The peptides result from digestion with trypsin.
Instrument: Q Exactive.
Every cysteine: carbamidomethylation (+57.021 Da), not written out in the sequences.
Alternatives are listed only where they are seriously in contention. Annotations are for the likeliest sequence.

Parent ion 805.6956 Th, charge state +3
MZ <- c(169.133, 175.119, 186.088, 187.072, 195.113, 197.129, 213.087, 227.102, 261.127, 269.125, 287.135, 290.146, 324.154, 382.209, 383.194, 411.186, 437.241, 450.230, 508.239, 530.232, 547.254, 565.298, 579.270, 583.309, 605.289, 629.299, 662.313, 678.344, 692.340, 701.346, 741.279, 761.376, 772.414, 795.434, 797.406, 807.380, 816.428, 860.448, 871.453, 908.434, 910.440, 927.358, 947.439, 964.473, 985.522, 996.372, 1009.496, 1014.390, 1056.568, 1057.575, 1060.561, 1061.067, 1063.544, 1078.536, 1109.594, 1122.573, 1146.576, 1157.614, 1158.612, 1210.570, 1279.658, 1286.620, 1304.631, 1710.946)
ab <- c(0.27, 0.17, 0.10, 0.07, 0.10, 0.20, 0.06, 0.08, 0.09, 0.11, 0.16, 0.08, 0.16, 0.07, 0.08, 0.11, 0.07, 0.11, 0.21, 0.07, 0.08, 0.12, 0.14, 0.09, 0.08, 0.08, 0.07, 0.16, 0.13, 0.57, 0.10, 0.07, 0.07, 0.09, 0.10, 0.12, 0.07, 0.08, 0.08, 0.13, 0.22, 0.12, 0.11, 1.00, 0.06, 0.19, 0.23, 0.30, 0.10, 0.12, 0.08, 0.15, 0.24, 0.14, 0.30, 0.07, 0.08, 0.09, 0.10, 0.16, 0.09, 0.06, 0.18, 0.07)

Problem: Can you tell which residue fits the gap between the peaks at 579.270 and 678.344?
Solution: The residue mass of valine (V) is 99.068, which matches the gap of 99.074.

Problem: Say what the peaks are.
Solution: {"175.119": "y1", "450.230": "y4", "579.270": "y5", "678.344": "y6", "807.380": "y7", "908.434": "y8", "1078.536": "y10", "1304.631": "y12", "701.346": "y13^2", "741.279": "b7", "927.358": "b8", "1014.390": "b9", "947.439": "y9-H2O", "1286.620": "y12-H2O", "692.340": "y13-H2O^2", "996.372": "b9-H2O", "324.154": "int. PPE", "411.186": "int. SPPE", "437.241": "int. PPEL"}

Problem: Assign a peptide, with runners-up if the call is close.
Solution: GSDSHQEWSPPELGTEVETSSR [near certain]
Probably mixed in: ANTLM[Oxidation]VPTSNFEAAK (2+), giving b2 186.088, b3 287.135, b5 547.254, y5 565.298, y9 964.473, y10 1063.544, y11 1210.570